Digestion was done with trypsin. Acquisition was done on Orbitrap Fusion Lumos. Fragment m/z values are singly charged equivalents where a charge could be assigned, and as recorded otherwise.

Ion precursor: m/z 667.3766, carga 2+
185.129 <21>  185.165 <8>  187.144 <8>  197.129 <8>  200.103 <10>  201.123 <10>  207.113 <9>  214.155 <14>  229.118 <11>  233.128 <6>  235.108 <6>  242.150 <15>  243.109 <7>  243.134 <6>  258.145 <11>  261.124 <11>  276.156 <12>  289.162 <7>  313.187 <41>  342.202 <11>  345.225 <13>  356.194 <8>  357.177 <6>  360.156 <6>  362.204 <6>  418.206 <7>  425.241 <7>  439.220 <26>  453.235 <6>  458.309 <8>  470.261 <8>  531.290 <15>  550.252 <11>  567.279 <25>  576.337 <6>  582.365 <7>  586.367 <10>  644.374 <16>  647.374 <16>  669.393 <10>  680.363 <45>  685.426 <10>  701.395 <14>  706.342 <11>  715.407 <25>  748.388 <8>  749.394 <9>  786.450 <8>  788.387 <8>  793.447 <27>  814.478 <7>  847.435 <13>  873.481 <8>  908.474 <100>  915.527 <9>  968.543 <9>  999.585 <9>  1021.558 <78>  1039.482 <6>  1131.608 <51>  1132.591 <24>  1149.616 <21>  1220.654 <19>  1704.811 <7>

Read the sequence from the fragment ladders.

The 2+ precursor ion, m/z 667.3766, has neutral mass 1332.739 Da.

y ladder, read from the C-terminal end, beginning with water plus a proton (19.018):
y2 276.156: +257.138 = possibly E + K, or R + T
y3 439.220: +163.064 = Y
y4 567.279: +128.059 = Q
y5 680.363: +113.084 = L/I
y6 793.447: +113.084 = L/I
y7 908.474: +115.027 = D
y8 1021.558: +113.084 = L/I
y9 1149.616: +128.058 = Q
y10 1220.654: +71.038 = A
What is left from the last y ion to MH+: 113.09 = L/I

b series, read from the N-terminus, starting from a proton (1.007):
b2 185.129: +184.122 = possibly A + L/I
b3 313.187: +128.058 = Q

That gives LAQLDLLQY(257.138 Da); these steps do not settle the rest. Each L may be isoleucine.

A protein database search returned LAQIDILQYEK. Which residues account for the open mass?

The gap of 257.138 is EK, calculated 257.138.
The whole peptide comes to 1332.729 Da, against 1332.739 measured.

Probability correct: 0.90
Marked peaks: 908.474 y7, 1021.558 y8, 1131.608 y9-H2O, 680.363 y5, 313.187 b3, 793.447 y6, 439.220 y3, 567.279 y4, 1132.591 y9-NH3, 1149.616 y9, 185.129 b2, 1220.654 y10, 242.150 int. QI, 214.155 int. QI-CO, 276.156 y2, 258.145 y2-H2O, 229.118 int. ID, 342.202 int. IDI, 550.252 y4-NH3, 200.103 int. AQ, 201.123 int. ID-CO, 470.261 int. QIDI, 357.177 int. QID